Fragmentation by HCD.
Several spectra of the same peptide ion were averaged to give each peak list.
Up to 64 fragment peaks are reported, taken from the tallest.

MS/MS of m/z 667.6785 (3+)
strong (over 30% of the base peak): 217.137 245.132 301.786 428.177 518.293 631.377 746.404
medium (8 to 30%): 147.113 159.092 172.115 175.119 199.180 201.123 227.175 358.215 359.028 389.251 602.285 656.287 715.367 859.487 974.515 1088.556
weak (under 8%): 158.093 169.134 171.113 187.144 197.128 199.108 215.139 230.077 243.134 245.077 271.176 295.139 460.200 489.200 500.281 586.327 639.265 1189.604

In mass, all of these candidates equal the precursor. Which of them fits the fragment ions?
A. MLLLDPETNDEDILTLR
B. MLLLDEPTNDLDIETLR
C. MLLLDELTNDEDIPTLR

Pick B, MLLLDEPTNDLDIETLR.

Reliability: 0.99
Assignments: 158.093: y1-17 | 171.113: int PT-28 | 175.119: y1 | 187.144: int TL-28 | 197.128: int TL-18 | 199.108: int PT | 199.180: int LL-28 | 215.139: int TL | 217.137: a2 | 227.175: int LL | 230.077: int ND | 243.134: int IE | 245.077: int DE | 245.132: b2 | 271.176: y2-17 | 358.215: b3 | 389.251: y3 | 428.177: int PTND | 500.281: y4-18 | 518.293: y4 | 586.327: b5 | 631.377: y5 | 656.287: int PTNDLD | 715.367: b6 | 746.404: y6 | 859.487: y7 | 974.515: y8 | 1088.556: y9 | 1189.604: y10